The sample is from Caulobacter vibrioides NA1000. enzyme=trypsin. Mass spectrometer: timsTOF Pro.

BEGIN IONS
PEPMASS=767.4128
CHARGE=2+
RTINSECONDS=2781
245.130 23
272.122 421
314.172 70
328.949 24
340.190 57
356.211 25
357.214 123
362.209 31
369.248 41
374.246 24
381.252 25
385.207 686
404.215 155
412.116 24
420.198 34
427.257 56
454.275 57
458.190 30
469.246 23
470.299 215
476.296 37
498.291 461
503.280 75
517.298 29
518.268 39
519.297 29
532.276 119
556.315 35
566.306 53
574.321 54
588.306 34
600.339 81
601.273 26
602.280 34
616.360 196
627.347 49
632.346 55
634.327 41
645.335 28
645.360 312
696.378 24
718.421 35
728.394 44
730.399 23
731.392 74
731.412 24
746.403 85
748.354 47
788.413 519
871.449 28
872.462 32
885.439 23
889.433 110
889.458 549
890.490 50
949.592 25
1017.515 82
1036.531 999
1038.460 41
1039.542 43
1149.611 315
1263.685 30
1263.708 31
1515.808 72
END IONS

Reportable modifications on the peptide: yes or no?
No modifications to list.

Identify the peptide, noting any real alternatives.
AAELLFTGDVIDAAK - 0.99

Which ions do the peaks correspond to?
y10+ = 1036.531, b4+ = 385.207, y9+ = 889.458, y8+ = 788.413, b5+ = 498.291, b3+ = 272.122, y11+ = 1149.611, b6+ = 645.360, a5+ = 470.299, y6+ = 616.360, y4+ = 404.215, a4+ = 357.214, b7+ = 746.403, b10+ = 1017.515, y7+ = 731.392, internal-AEL = 314.172, internal-AELL = 427.257, y11-H2O++ = 566.306, b6-H2O+ = 627.347, b7-H2O+ = 728.394, internal-LFT = 362.209, y5+ = 517.298, y9-H2O+ = 871.449, internal-LLF = 374.246, y13++ = 696.378

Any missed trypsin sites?
None present.